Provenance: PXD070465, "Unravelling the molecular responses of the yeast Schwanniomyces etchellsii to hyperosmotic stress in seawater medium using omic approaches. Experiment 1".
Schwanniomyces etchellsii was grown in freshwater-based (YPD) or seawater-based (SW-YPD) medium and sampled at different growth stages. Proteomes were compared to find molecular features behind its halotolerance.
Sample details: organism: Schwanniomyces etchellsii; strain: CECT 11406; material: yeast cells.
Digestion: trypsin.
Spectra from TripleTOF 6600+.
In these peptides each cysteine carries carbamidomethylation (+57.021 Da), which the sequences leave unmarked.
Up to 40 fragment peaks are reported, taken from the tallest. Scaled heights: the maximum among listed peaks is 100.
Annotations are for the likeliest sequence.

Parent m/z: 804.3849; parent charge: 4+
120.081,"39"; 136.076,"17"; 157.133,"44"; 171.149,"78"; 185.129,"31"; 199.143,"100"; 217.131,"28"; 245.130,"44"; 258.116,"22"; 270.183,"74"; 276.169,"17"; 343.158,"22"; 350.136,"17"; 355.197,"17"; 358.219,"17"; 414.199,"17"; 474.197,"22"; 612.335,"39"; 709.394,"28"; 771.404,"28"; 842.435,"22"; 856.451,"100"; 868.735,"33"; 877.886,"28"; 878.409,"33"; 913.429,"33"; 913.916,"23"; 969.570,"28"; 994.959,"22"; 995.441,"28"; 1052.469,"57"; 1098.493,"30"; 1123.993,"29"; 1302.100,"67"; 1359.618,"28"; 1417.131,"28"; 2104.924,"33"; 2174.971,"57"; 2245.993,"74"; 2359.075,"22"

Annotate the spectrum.
ion	m/z
y6(3+)	245.130
y9	1098.493
y14(2+)	877.886
y15(2+)	913.429
y16(2+)	994.959
y17(2+)	1052.469
y18	2174.971
y19	2245.993
y20	2359.075
y22(2+)	1302.100
y23(2+)	1359.618
b2	199.143
b3	270.183
b6	612.335
b7	709.394
b8	856.451
a2	171.149
int. AI-28	157.133
int. AI	185.129
int. ADY	350.136
int. AIND	414.199
imm. F	120.081
imm. Y	136.076

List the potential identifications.
VVAINDPFIAADYASYMFKYDSTHGQYK, probability 99%

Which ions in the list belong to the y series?
y6, y9, y14, y15, y16, y17, y18, y19, y20, y22 and y23.

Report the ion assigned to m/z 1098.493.
m/z: 1098.493 | Ion: y9 | Description: the last 9 residues (YDSTHGQYK), charge 1+